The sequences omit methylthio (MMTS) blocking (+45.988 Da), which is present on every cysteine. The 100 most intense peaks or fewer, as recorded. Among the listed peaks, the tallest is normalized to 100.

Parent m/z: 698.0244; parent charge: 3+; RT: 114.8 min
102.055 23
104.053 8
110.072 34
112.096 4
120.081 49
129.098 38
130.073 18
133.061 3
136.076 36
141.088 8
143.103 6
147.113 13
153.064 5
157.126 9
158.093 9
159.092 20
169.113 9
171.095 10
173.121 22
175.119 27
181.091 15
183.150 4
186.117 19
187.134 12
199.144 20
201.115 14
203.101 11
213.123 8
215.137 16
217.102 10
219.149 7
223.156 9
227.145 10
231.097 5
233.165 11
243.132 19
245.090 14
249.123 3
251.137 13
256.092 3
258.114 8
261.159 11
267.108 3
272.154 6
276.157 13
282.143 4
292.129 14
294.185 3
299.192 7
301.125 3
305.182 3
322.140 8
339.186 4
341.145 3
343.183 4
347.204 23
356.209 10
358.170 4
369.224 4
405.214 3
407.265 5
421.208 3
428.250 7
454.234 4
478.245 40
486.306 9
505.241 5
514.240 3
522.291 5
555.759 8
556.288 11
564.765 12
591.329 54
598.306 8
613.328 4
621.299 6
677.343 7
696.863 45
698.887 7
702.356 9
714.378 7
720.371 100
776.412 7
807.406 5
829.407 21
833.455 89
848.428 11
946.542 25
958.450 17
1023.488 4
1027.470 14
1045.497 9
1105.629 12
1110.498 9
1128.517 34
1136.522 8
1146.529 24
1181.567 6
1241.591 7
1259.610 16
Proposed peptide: KAVEGAGTDESTLIEIMATR [very strong]
Intensity explained: 46%
Bonds covered: 12 of 19
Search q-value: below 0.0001
Order not shown by the fragments: K1-E4, G5-G7, S11-T12, A18-T19
Peak annotations:
- 102.055: Imm-E
- 104.053: Imm-M
- 130.073: y2-NH3^2
- 158.093: y1-NH3
- 175.119: y1
- 215.137: int TL
- 243.132: int IE
- 347.204: y3
- 428.250: b4
- 478.245: y4
- 514.240: b11-H2O^2
- 564.765: b12-H2O^2
- 591.329: y5
- 613.328: b7
- 621.299: b13-H2O^2
- 702.356: y6-H2O
- 714.378: b8
- 720.371: y6
- 829.407: b9
- 833.455: y7
- 946.542: y8
- 958.450: b10
- 1027.470: b11-H2O
- 1128.517: b12-H2O
- 1146.529: b12
- 1241.591: b13-H2O
- 1259.610: b13

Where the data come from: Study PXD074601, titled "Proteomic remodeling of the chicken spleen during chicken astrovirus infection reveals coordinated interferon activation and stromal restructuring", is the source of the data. The specimen is from Gallus gallus. Protease used: trypsin. MS/MS acquired on Q Exactive.